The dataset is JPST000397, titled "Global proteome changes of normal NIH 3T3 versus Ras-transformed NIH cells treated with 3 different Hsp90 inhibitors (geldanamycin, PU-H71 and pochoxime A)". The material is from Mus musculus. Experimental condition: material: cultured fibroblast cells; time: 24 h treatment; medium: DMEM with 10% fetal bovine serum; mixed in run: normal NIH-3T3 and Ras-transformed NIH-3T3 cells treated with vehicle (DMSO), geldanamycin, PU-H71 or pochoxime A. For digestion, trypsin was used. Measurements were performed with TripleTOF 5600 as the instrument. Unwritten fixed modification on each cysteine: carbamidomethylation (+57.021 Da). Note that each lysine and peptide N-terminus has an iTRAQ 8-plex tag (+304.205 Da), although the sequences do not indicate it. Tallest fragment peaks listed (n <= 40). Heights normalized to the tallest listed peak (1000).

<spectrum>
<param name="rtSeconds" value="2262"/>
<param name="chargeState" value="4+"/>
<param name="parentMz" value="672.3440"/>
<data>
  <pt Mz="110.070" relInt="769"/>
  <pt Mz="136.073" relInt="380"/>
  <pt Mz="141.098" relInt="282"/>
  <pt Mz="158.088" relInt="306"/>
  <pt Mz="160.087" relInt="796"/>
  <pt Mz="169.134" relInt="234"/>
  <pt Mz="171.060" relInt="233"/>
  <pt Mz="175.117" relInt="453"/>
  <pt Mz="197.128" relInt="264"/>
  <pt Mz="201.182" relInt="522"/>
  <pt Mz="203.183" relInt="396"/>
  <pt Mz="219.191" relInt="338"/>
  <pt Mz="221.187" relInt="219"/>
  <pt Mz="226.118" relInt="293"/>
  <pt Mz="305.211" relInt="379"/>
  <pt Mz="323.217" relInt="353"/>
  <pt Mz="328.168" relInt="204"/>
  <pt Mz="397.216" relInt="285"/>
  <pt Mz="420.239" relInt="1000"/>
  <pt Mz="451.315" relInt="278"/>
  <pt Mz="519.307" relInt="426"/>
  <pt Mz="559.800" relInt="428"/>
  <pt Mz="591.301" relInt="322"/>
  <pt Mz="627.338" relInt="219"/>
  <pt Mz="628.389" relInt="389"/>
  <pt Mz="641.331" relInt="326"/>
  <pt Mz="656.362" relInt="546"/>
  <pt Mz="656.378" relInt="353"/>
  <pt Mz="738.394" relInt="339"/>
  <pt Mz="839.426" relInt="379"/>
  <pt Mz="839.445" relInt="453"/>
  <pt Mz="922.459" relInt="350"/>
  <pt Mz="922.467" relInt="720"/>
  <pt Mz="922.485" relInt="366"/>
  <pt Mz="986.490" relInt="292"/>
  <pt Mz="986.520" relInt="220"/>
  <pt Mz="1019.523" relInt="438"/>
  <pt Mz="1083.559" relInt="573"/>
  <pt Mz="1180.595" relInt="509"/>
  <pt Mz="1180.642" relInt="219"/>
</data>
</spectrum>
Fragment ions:
175.117	y1
591.301	y5
839.426	y7
986.490	y8
1083.559	y9
1180.595	y10
420.239	b1
519.307	b2
656.362	b3
397.216	b4^2+
922.467	b5
1019.523	b6
559.800	b7^2+
641.331	b8^2+
169.134	int(PV-28)
197.128	int(PV)
226.118	int(PQ)
110.070	imm(H)
136.073	imm(Y)
305.211	cleaved tag
First choice: DVHHEPVYPQPPFTFSELSR, probability 0.99
Formula: C117[13C]7H180N31[15N]O35 | Theoretical neutral mass: 2685.3494 Da | Matched intensity: 57% | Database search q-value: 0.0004 | Organism: Mus musculus | Residues whose order the peaks leave open: P9-Q10, T14-F15, S16-S19